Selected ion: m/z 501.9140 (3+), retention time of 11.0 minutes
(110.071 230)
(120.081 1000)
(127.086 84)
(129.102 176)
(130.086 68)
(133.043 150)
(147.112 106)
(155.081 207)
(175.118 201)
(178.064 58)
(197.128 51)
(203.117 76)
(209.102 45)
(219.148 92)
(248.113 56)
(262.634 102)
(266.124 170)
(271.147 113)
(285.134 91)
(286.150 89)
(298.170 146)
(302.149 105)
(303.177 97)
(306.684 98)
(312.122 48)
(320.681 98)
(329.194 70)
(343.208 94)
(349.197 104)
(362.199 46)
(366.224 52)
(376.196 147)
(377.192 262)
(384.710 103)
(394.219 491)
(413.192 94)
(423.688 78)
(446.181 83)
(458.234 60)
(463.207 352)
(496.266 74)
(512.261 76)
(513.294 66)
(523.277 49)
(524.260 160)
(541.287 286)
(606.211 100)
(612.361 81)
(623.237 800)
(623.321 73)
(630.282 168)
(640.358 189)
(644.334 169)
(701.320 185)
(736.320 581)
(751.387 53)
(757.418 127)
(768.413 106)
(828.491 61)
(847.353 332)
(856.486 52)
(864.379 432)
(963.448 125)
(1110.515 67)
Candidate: KGAHFVQLC[Carbamidomethyl]C[Carbamidomethyl]QR (confident)
Calculated mass: 1502.7235 Da
Matched intensity: 74%
Bonds covered: 8 of 11
Source protein: Methylcrotonoyl-CoA carboxylase beta chain, mitochondrial (Mccc2, Q3ULD5)
Observed mass: 1502.720 Da
Residues whose order the peaks leave open: K1-H4
Assigned peaks: 110.071 = Imm-H; 120.081 = b3-H2O++; 133.043 = Imm-C(cam); 175.118 = y1; 209.102 = int. AH; 262.634 = b5-NH3++; 266.124 = int. GAH; 271.147 = b5++; 285.134 = int. HF; 286.150 = y2-NH3; 303.177 = y2; 312.122 = y4++; 320.681 = b6++; 366.224 = a4; 376.196 = b7-NH3++; 377.192 = b4-NH3; 384.710 = b7++; 394.219 = b4; 413.192 = int. GAHF; 446.181 = y3-NH3; 463.207 = y3; 512.261 = b9-H2O++; 513.294 = a5; 523.277 = b5-H2O; 524.260 = b5-NH3; 541.287 = b5; 606.211 = y4-NH3; 612.361 = a6; 623.237 = y4; 640.358 = b6; 736.320 = y5; 751.387 = b7-NH3; 768.413 = b7; 847.353 = y6-NH3; 864.379 = y6; 963.448 = y7; 1110.515 = y8

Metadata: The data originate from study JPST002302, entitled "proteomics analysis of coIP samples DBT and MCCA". The sample material stems from Mus musculus. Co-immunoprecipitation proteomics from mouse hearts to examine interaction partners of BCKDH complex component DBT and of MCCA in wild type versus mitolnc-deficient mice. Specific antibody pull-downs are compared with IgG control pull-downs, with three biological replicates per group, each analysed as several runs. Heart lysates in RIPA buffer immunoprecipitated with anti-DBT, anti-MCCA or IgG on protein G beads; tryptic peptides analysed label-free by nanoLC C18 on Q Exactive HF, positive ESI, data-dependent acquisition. Recorded for this sample: treatment: anti-MCCA antibody pull-down. Proteolytic enzyme: trypsin. For these spectra the fragmentation method was HCD.